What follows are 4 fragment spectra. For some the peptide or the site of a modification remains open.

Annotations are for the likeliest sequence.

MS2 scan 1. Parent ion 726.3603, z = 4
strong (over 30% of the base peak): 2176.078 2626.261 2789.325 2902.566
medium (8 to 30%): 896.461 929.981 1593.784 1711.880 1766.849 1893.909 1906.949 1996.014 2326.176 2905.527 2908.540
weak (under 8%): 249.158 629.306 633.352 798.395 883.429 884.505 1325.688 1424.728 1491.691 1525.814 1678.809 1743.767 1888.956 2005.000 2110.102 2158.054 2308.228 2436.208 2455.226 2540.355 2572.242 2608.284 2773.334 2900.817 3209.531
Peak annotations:
* 633.352 = y6
* 1325.688 = y12
* 1525.814 = y14 +TV
* 1711.880 = y15 +W
* 929.981 = y16(2+) +F
* 1996.014 = y17 +H
* 2626.261 = y23
* 2789.325 = y24 +Y
* 2436.208 = y21-18
* 249.158 = a2
Hits:
* LYGDESELHFWTVAAHYLHSLSQAK [0.90]
PTMs: none
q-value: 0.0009
Protein match: WD repeat-containing protein 11 (Wdr11, Q8K1X1)
Residues: 918-942

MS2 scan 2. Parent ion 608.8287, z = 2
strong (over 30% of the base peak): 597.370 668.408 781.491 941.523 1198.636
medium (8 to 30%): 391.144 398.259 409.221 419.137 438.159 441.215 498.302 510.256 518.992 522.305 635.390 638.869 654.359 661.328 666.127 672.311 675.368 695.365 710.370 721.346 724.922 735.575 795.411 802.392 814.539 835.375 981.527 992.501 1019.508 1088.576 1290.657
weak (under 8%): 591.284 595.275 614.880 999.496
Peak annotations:
* 498.302 = y4
* 597.370 = y5 +V
* 668.408 = y6 +A
* 781.491 = y7 +I
* 941.523 = y8 +C(+57.02)
* 419.137 = b3-17
* 802.392 = b7-18
* 409.221 = internal-AVTH
Hits:
* QFC(+57.02)IAVTHLK [0.99]
PTMs: carbamidomethylation on C3
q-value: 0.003
Protein match: Nocturnin (Noct, O35710)
Residues: 277-286

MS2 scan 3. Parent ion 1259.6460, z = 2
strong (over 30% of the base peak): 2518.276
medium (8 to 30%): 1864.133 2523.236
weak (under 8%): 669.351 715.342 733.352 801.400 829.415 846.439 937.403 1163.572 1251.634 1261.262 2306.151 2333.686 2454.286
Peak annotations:
* 937.403 = y8
* 1163.572 = y10 +IL
* 733.352 = b7
* 846.439 = b8 +L
* 715.342 = b7-18
* 829.415 = b8-17
* 2518.276 = precursor
Hits:
* TLSNM(+15.99)GILPALEVILGM(+15.99)DDTQVR [0.60]

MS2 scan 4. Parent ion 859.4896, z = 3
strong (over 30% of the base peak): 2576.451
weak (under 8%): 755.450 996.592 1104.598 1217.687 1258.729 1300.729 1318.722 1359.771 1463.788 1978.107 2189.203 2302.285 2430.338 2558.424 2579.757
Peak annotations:
* 755.450 = y6
* 996.592 = y8 +LQ
* 1258.729 = y10 +YV
* 1359.771 = y11 +T
* 1104.598 = b10
* 1217.687 = b11 +L
* 1318.722 = b12 +T
* 1978.107 = b17
* 2189.203 = b19 +PN
* 2302.285 = b20 +L
* 2430.338 = b21 +Q
* 1300.729 = b12-18
* 1463.788 = b13-18
* 2576.451 = precursor
Hits:
* GSIESLRTFLLTYVLQRPNLQK [0.90]
PTMs: none
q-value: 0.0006
Protein match: Exportin-4 (Xpo4, Q9ESJ0)
Residues: 88-109

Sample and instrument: Derived from Mus musculus. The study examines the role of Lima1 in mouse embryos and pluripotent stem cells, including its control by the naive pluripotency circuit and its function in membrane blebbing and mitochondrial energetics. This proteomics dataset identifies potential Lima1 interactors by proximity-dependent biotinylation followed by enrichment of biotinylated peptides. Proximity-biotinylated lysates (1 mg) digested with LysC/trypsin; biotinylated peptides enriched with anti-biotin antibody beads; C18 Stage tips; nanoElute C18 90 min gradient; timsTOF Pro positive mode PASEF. Digestion was done with trypsin. Analysis was carried out on timsTOF Pro. The peak lists were processed by MaxQuant, which moves fragments of known charge to their 1+ m/z.